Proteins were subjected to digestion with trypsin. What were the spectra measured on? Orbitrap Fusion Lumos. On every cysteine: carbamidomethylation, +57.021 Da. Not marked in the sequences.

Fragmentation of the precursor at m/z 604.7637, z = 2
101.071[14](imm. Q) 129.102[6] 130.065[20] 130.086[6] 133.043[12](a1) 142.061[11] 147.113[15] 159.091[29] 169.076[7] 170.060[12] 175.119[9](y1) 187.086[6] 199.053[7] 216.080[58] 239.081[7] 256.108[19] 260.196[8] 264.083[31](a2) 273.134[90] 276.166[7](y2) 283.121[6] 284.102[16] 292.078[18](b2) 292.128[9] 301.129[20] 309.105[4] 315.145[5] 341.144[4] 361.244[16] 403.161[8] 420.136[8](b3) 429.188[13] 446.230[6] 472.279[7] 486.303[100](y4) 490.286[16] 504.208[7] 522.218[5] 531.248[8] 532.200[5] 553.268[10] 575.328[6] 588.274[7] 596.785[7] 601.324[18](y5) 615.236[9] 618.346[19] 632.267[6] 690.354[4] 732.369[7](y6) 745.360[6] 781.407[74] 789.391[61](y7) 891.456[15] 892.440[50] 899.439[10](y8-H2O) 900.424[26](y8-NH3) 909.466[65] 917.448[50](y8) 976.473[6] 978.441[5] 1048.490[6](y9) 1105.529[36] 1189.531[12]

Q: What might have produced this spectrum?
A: CMQGMDPITR (99%)

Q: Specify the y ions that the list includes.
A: y1, y2, y4, y5, y6, y7, y8 and y9.